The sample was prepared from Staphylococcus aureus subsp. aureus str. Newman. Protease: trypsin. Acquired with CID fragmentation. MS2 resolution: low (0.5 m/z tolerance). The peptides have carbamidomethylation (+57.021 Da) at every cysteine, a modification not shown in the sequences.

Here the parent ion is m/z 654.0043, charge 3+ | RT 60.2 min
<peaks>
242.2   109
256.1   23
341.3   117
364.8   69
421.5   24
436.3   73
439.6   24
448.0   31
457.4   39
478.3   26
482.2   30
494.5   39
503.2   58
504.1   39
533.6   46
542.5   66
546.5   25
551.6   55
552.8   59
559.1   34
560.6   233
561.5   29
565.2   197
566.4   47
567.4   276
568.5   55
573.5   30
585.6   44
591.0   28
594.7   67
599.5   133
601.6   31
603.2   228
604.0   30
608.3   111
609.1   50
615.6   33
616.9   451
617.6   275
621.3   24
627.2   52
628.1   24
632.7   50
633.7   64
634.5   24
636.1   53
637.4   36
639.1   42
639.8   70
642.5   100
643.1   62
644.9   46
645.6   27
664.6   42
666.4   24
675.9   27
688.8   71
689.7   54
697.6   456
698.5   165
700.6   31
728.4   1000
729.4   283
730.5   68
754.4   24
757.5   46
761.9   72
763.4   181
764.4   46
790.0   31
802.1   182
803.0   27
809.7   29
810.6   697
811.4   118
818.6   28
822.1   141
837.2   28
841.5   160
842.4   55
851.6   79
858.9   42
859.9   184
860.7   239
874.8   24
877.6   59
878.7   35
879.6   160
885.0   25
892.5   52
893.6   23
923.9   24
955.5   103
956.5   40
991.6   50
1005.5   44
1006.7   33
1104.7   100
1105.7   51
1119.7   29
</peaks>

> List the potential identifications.
- LKVPEPVNQNIYEM[Oxidation]NR (confidence 99%)

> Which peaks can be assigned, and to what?
728.4 -> y5, 810.6 -> y13^2, 697.6 -> y11^2, 616.9 -> b11^2, 729.4 -> y5 13C, 567.4 -> b5, 560.6 -> b10^2, 565.2 -> y4, 859.9 -> y14^2, 763.4 -> b7 or b13^2, 841.5 -> y6, 599.5 -> y9^2, 341.3 -> b3, 242.2 -> b2, 955.5 -> y7, 436.3 -> y3, 761.9 -> y12^2, 877.6 -> b8, 842.4 -> y6 13C, 568.5 -> b5 13C, 566.4 -> y4 13C, 1005.5 -> b9, 956.5 -> y7 13C, 878.7 -> b8 13C, 1006.7 -> b9 13C, 1119.7 -> b10

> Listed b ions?
b2, b3, b5, b8, b9, b10 and b11.

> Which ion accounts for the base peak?
m/z 728.4, ion y5, the last 5 residues (YEMNR), charge 1+.

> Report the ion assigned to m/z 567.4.
At m/z 567.4 the ion is b5, which denotes the first 5 residues (LKVPE), charge 1+.